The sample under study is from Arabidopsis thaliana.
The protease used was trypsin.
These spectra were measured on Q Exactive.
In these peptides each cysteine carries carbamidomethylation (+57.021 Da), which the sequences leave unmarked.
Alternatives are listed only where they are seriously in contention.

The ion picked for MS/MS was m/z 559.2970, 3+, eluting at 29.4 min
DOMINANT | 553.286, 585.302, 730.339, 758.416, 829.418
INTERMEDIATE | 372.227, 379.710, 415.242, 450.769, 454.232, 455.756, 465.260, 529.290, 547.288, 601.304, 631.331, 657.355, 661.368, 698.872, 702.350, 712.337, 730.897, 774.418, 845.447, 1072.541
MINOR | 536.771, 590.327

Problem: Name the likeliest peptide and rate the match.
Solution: QSFLKDKVEFGYSK
Chance of being right: 0.99

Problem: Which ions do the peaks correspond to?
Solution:
372.227 int(KDK)
415.242 b7-H2O^2
454.232 y4
465.260 b8-NH3^2
529.290 b9-H2O^2
536.771 y9^2
553.286 prec-H2O^3
601.304 y5
631.331 b11-H2O^2
657.355 y11^2
702.350 b6-NH3
712.337 y6-H2O
730.339 y6
730.897 y12^2
774.418 y13^2
829.418 y7
1072.541 y9

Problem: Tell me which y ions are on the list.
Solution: y4, y5, y6, y7, y9, y11, y12 and y13.

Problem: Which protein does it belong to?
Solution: Cystine lyase CORI3 (CORI3, Q9SUR6), residues 309 to 322 (shared; other genes: 1).

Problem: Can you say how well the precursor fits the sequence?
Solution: theoretical_mz=559.2945; error=+4.4 ppm.